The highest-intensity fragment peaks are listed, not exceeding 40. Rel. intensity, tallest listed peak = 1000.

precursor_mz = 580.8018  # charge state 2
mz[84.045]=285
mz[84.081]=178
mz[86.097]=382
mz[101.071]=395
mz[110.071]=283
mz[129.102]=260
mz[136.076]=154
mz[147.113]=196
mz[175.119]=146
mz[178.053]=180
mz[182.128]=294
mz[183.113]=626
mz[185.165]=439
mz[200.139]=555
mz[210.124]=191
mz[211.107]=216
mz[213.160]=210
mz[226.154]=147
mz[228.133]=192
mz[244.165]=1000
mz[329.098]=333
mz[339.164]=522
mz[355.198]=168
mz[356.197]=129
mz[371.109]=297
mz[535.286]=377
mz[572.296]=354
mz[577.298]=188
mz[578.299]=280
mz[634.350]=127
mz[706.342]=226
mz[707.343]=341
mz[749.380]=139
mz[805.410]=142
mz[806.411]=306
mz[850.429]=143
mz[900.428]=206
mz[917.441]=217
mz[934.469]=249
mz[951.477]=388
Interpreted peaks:
y1 +K: 147.113
y2 +P: 244.165
y5 +GFE: 577.298
y6 +E: 706.342
y7 +V: 805.410
b2 +QV: 228.133
b3 +Q: 356.197
b8: 917.441
y1-H2O: 129.102
y2-H2O: 226.154
y3-H2O: 355.198
b2-H2O: 210.124
b2-NH3: 211.107
b3-NH3: 339.164
a1: 101.071
a2: 200.139
precursor-NH3(2+): 572.296
imm(E-H2O): 84.045
imm(K-NH3): 84.081
Rank 1: QVQVEGFEPK
Estimated probability: 99%
Precursor neutral mass: 1159.589 Da

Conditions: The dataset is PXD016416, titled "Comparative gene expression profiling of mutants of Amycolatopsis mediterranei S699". The sample was obtained from Amycolatopsis mediterranei S699. Protein cleavage by trypsin. The mass spectrometer used for acquisition was Q Exactive.